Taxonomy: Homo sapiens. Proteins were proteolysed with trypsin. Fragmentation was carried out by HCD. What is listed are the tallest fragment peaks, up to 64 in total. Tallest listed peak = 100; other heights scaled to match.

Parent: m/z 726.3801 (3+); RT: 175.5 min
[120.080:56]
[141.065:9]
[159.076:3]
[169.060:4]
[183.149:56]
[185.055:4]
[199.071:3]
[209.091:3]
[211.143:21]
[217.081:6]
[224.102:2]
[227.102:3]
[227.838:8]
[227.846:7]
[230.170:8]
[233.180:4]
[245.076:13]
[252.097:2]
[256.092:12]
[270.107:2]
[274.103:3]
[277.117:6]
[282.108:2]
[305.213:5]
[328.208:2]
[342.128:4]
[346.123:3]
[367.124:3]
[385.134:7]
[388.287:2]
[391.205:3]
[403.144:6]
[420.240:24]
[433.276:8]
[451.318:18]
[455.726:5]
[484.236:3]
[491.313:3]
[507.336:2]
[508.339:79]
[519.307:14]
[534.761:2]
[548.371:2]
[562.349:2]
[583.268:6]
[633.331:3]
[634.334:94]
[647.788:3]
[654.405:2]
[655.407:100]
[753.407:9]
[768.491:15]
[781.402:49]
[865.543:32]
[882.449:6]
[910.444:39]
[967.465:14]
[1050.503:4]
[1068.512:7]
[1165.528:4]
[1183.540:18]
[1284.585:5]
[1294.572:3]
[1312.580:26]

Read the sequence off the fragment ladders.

The precursor has m/z 726.3801 and charge 3+, which gives a neutral mass of 2176.118 Da.

y ladder (C-terminus first), start = water + proton (19.018):
y1 451.318: +432.300 = K(+304.21)
y2 508.339: +57.021 = G
y3 655.407: +147.068 = F
y4 768.491: +113.084 = L/I
y5 865.543: +97.052 = P
Intact peptide (MH+) less the final y ion: 1311.58 = an open gap

b series read N-terminus first; origin at a proton (1.007):
b1 420.240: +419.233 = D with the terminal +304.21
b2 519.307: +99.067 = V
b3 634.334: +115.027 = D
b4 781.402: +147.068 = F
b5 910.444: +129.042 = E
b6 967.465: +57.021 = G
b7 1068.512: +101.047 = T
b8 1183.540: +115.028 = D
b9 1312.580: +129.040 = E

The spectrum matches (tmtpro)-DVDFEGTDEPIFGK(tmtpro), whose calculated mass is 2176.119 Da. The masses do not tell L from I, so that choice is not read from the ladders.

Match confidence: 0.99
Ion assignments: 451.318 y1, 508.339 y2, 655.407 y3, 328.208 y3(2+), 768.491 y4, 865.543 y5, 433.276 y5(2+), 420.240 b1, 519.307 b2, 634.334 b3, 781.402 b4, 910.444 b5, 967.465 b6, 1068.512 b7, 1183.540 b8, 1312.580 b9, 1050.503 b7-H2O, 1165.528 b8-H2O, 1294.572 b9-H2O, 491.313 a2, 753.407 a4, 882.449 a5, 1284.585 a9, 141.065 int(GT-H2O), 159.076 int(GT), 183.149 int(PI-CO), 199.071 int(TD-H2O), 209.091 int(EP-H2O), 211.143 int(PI), 217.081 int(TD), 227.102 int(EP), 245.076 int(DE), 256.092 int(GTD-H2O), 274.103 int(GTD), 277.117 int(FE), 342.128 int(DEP), 346.123 int(TDE), 403.144 int(EGTD), 120.080 immonium F, 305.213 tag ion